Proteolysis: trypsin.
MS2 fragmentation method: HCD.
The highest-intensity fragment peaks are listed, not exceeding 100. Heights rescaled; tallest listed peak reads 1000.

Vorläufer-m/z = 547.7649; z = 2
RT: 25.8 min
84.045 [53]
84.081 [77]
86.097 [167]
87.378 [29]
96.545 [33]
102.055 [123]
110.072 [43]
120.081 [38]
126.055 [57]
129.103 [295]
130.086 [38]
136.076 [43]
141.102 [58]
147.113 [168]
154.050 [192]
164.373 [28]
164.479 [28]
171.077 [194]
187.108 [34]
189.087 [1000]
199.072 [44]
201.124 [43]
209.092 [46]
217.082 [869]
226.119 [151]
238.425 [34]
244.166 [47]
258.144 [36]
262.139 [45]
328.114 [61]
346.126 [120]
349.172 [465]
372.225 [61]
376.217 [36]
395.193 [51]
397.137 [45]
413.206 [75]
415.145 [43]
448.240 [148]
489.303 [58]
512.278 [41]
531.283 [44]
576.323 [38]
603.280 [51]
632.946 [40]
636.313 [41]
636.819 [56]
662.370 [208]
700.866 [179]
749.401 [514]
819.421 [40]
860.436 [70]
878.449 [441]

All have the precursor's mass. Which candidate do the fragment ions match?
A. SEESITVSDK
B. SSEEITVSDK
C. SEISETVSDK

Choice A, SEESITVSDK. In terms of matched b and y ions, the counts are 9 for A, 5 for B and 6 for C.

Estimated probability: 99%
Peak identities: 189.087: a2, 217.082: b2, 749.401: y7, 349.172: y3, 878.449: y8, 129.103: y1-18, 662.370: y6, 147.113: y1, 86.097: immonium L/I, 448.240: y4, 102.055: immonium E, 346.126: b3, 84.081: immonium K-17, 860.436: y8-18, 328.114: b3-18, 84.045: immonium E-18, 262.139: y2, 199.072: b2-18, 531.283: y5-18, 201.124: SI internal, 415.145: b4-18, 130.086: y1-17, 187.108: VS internal